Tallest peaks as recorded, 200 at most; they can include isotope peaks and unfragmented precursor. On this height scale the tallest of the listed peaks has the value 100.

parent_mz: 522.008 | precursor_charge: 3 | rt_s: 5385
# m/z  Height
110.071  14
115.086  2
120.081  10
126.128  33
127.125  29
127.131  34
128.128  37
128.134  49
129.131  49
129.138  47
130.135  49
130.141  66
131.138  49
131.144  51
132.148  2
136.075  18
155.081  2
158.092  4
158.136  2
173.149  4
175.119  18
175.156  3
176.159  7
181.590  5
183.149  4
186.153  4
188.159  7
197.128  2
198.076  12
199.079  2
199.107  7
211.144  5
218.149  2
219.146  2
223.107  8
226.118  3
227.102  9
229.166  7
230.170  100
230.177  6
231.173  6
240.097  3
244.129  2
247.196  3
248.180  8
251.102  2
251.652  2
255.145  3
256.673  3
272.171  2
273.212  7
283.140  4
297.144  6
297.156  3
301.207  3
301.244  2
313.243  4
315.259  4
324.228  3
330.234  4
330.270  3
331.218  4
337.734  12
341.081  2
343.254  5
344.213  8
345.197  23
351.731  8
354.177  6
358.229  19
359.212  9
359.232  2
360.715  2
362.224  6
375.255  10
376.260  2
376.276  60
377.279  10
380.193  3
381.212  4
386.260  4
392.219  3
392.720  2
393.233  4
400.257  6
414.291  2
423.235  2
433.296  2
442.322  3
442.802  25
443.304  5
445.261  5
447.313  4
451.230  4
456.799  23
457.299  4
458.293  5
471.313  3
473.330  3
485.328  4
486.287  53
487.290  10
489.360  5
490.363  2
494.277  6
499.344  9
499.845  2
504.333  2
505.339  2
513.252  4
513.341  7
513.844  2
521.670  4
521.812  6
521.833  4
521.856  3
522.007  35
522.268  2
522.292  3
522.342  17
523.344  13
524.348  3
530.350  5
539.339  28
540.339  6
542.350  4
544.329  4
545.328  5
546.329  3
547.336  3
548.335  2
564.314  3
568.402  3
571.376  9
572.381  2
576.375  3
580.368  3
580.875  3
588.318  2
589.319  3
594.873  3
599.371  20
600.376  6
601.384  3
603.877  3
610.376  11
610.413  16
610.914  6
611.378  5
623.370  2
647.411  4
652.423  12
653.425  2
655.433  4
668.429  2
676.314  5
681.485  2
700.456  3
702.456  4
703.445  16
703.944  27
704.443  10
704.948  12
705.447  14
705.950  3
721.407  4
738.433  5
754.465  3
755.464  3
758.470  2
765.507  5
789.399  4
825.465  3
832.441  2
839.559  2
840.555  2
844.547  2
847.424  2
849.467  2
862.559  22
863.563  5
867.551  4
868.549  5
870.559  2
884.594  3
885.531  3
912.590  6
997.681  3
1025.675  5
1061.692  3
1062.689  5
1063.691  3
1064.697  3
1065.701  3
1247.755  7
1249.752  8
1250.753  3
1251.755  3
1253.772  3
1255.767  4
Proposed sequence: [+229.1629]-DK[+229.1629]PLIYK[+229.1629]
ID confidence: high, 99%
PTMs: a TMT 6/10/11-plex tag on the N-terminus, a TMT 6/10/11-plex tag on K2 and a TMT 6/10/11-plex tag on K7
Formula: C66[13C]12H129N12[15N]3O17
Calculated monoisotopic mass: 1563.0005 Da
Explained intensity: 54%
Cleavages seen: 6 of 6
Stretches of unproven order: none
Annotation: reporter (126.128), reporter (127.125), reporter (127.131), reporter (128.128), reporter (128.134), reporter (129.131), reporter (129.138), reporter (130.135), reporter (130.141), reporter (131.138), reporter (131.144), reporter isotope (132.148), immonium Y (136.075), cleaved tag (230.170), cleaved tag isotope (231.173), internal PLI (324.228), b1+ (345.197), b2++ (351.731), y1+ (376.276), y1+ isotope (377.279), b3++ (400.257), b4++ (456.799), b4++ isotope (457.299), internal PLIY (487.290), b5-H2O++ (504.333), b5++ (513.341), b5++ isotope (513.844), precursor+++ (522.007), precursor+++ isotope (522.342), y2+ (539.339), y2+ isotope (540.339), internal K[+229.1629]PL (568.402), b6++ (594.873), y6++ (610.413), y6++ isotope (610.914), y3+ (652.423), y3+ isotope (653.425), internal K[+229.1629]PLI (681.485), b2+ (702.456), y4+ (765.507), y5+ (862.559), y5+ isotope (863.563), a4+ (884.594), b4+ (912.590), a5+ (997.681), b5+ (1025.675)

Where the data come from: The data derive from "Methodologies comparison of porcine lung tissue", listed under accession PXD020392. Derived from Sus scrofa domesticus. Recorded for this sample: material: lung tissue; tmt mix: control and hydrogen sulfide inhalation lung samples; fraction: fraction 4. The peptides result from digestion with trypsin. The measurements used Orbitrap Fusion Lumos as the mass spectrometer and HCD for fragmentation.